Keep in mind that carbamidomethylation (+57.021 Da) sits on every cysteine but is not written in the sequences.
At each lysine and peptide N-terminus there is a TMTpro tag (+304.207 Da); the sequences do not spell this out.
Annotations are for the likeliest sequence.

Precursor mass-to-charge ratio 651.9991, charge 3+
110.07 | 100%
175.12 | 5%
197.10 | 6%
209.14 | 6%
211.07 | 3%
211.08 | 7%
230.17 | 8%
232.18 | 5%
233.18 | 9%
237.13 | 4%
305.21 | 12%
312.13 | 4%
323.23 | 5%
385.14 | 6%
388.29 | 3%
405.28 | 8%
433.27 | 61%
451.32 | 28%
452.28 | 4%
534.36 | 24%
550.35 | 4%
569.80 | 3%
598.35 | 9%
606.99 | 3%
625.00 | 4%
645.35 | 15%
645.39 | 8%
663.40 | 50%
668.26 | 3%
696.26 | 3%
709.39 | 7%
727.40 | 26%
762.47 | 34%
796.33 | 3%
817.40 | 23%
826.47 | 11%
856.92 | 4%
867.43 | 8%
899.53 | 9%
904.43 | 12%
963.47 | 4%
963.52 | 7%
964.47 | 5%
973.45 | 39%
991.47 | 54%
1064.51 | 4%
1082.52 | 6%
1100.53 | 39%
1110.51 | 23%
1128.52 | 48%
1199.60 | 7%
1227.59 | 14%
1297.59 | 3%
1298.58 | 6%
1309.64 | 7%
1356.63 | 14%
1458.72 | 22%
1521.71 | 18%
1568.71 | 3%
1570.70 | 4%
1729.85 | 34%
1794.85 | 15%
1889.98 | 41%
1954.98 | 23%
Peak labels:
y1 +K 451.32
y2 +M(+15.99) 598.35
y3 +E 727.40
y4 +V 826.47
y5 +H 963.52
y9 1309.64
y11 +PD 1521.71
b1 +Q 433.27
b3 +PD 645.35
b5 +GD 817.40
b6 +S 904.43
b7 +S 991.47
b8 +H 1128.52
b9 +V 1227.59
b10 +E 1356.63
y2-CH4SO 534.36
y3-CH4SO 663.40
y3-H2O 709.39
y4-CH4SO 762.47
y5-CH4SO 899.53
b7-H2O 973.45
b8-H2O 1110.51
a1 405.28
a7 963.47
a8 1100.53
a9 1199.60
int HV-CO 209.14
int HV 237.13
int SSH 312.13
int PDGD 385.14
imm(H) 110.07
cleaved tag 305.21
Rank 1: QPDGDSSHVEM(+15.99)K, 99%
Mods: oxidation on M11
Molecular formula: C69[13C]14H134N18[15N]4O29S
Monoisotopic mass: 1952.9759 Da
Intensity explained: 73%
Cleavages seen: 9 of 11
Protein match: Transferrin receptor protein 1 (TFRC, A0A9F2WJE5)
Order taken from the database: P2-D3, G4-D5

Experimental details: Taxonomy: Python bivittatus. Conditions of this sample: material: heart ventricle tissue; mixed: pooled feeding timepoints (TMT multiplex). Cleaved with trypsin. Instrument = Q Exactive HF-X. Charge deconvolution was applied to those fragments whose charge was readable.